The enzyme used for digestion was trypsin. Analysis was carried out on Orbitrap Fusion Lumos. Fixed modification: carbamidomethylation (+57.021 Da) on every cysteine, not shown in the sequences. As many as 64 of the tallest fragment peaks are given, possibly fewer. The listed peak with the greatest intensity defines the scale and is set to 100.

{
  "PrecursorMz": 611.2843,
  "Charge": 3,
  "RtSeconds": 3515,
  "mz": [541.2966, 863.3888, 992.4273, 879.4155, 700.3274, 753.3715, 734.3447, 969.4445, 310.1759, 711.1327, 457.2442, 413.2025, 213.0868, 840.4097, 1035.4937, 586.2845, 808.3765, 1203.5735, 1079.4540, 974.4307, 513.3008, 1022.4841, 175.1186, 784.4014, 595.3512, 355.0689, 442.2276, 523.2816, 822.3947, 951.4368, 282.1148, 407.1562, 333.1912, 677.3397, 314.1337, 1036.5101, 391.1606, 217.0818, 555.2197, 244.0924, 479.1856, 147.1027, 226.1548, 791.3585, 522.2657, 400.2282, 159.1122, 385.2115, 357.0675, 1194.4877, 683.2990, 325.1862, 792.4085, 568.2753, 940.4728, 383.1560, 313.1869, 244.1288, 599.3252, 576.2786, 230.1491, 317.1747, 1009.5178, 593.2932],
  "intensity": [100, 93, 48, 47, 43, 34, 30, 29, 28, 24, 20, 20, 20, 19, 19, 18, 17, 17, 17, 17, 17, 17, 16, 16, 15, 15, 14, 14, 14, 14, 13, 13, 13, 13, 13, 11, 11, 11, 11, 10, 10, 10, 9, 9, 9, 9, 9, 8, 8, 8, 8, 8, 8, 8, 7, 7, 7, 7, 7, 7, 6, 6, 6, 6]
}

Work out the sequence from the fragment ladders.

Precursor: m/z 611.2843; charge: 3+; neutral mass: 1830.831 Da.

y ladder as read from the C-terminus, with water plus a proton (19.018) as the base:
y2 310.1759: +291.1581 = a gap consistent with K + Y
y3 457.2442: +147.0683 = F
y4 586.2845: +129.0403 = E
y5 700.3274: +114.0429 = N
y6 863.3888: +163.0614 = Y
y7 992.4273: +129.0385 = E
y8 1079.4540: +87.0267 = S
y9 1194.4877: +115.0337 = D
MH+ exceeds the last y ion by 637.35, corresponding to an open gap

The b series goes from the N-terminus, and its starting value is a proton (1.007):
b2 226.1548: +225.1475 = a gap consistent with K + P
b3 313.1869: +87.0321 = S
b4 442.2276: +129.0407 = E
b5 541.2966: +99.0690 = V
b7 753.3715: +212.0749 = a gap consistent with D + P
b8 840.4097: +87.0382 = S
b9 969.4445: +129.0348 = E

From b 541.2966, y 1194.4877 and the neutral mass: 97.06 = P

Putting the steps together: (225.1475 Da)SEVPDSEYNEF(291.1581 Da). This is not a full sequence.

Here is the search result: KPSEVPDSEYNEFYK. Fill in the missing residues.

- KP: calculated 225.148, observed 225.1475
- YK: calculated 291.158, observed 291.1581
The whole peptide comes to 1830.831 Da, against 1830.831 measured.

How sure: very high
Interpreted peaks: 213.0868 internal PD | 217.0818 internal SE | 226.1548 b2 | 244.0924 internal NE | 310.1759 y2 | 313.1869 b3 | 314.1337 internal PSE | 391.1606 internal NEF | 407.1562 internal EYN | 413.2025 internal PSEV | 442.2276 b4 | 457.2442 y3 | 513.3008 a5 | 523.2816 b5-H2O | 541.2966 b5 | 568.2753 y4-H2O | 586.2845 y4 | 683.2990 y5-NH3 | 700.3274 y5 | 753.3715 b7 | 822.3947 b8-H2O | 840.4097 b8 | 863.3888 y6 | 951.4368 b9-H2O | 969.4445 b9 | 974.4307 y7-H2O | 992.4273 y7 | 1079.4540 y8 | 1194.4877 y9